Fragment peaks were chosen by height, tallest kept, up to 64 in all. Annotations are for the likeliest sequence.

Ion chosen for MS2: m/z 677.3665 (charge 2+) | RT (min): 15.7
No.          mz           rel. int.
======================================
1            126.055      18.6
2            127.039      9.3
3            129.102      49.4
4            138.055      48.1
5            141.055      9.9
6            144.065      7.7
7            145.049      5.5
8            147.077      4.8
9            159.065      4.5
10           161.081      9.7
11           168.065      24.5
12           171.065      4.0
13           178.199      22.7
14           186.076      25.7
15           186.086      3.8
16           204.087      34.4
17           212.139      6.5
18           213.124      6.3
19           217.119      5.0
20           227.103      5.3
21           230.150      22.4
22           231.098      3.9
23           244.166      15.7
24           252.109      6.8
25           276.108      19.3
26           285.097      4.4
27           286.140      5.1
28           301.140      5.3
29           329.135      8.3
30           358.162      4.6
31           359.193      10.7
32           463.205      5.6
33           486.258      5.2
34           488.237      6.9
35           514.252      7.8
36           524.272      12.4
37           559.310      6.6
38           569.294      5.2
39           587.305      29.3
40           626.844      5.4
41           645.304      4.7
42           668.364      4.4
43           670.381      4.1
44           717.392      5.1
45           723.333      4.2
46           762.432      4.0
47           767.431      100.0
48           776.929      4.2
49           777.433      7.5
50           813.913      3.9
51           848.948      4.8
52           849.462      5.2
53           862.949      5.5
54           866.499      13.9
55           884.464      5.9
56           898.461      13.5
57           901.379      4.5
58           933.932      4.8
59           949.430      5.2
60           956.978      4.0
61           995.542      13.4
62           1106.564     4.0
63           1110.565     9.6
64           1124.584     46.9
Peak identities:
- y1-H2O, 129.102
- b2-H2O, 212.139
- b2-NH3, 213.124
- b2, 230.150
- y2, 244.166
- internal EEV, 358.162
- b3, 359.193
- internal KEEV, 486.258
- b4, 488.237
- internal PPTVE, 524.272
- a5, 559.310
- b5-H2O, 569.294
- b5, 587.305
- y11^2, 626.844
- precursor-H2O^2, 668.364
- y6, 670.381
- y7, 767.431
- y8, 866.499
- y9, 995.542
- b10, 1110.565
- y10, 1124.584
First choice: TKEEVPPTVEPK 99%
Modifications: none
Molecular formula: C60H100N14O21
Matched intensity: 49%
Organism: Physcomitrium patens
Measured neutral mass: 1352.718 Da

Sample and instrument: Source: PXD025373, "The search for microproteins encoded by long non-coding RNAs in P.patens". Sample origin: Physcomitrium patens. Sample details: material: gametophore; extract: endogenous peptides. No protease was used to prepare these peptides. Fragment spectra were generated by HCD and measured on Q Exactive HF.